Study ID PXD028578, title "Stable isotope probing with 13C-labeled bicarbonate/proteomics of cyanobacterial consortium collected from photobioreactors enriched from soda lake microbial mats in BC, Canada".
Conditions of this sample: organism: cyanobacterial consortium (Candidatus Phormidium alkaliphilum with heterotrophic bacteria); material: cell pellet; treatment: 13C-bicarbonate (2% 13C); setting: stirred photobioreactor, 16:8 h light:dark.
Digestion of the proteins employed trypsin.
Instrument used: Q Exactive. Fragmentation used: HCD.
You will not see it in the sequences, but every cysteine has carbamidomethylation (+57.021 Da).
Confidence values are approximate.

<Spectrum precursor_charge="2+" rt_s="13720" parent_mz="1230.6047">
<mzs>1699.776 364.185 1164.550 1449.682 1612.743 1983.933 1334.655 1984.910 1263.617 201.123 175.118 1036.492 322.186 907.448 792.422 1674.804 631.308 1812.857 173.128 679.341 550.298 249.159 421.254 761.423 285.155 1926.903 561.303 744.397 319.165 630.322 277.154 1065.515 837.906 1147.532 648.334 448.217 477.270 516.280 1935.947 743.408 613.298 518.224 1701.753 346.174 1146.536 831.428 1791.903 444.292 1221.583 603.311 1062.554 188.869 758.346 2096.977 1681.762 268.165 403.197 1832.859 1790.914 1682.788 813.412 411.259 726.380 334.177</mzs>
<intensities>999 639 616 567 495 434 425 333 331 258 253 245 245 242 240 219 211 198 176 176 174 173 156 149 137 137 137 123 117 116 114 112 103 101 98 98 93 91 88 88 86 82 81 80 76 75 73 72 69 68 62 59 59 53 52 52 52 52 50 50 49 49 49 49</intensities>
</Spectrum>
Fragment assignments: 175.12 is y1, 322.19 is y2, 421.25 is y3, 550.30 is y4, 679.34 is y5, 792.42 is y6, 907.45 is y7, 1036.49 is y8, 1164.55 is y9, 1263.62 is y10, 1334.66 is y11, 1449.68 is y12, 1612.74 is y13, 1699.78 is y14, 1812.86 is y15, 1926.90 is y16, 1983.93 is y17, 201.12 is b2, 364.19 is b3, 477.27 is b4, 648.33 is b6, 761.42 is b7, 1146.54 is y9-H2O, 1147.53 is y9-NH3, 1681.76 is y14-H2O, 346.17 is b3-H2O, 516.28 is b5-H2O, 630.32 is b6-H2O, 631.31 is b6-NH3, 743.41 is b7-H2O, 744.40 is b7-NH3, 831.43 is b8-NH3, 173.13 is a2, 1221.58 is p-H2O++, 249.16 is int. IY-CO, 277.15 is int. IY, 285.16 is int. IGN, 334.18 is int. YIG, 448.22 is int. YIGN
Top candidate: SIYIGNLSYDAVQEDLEEVFR (confidence 99%)
PTMs: none
Monoisotopic mass: 2459.1856 Da
Precursor error: +3.7 ppm
Intensity explained: 80%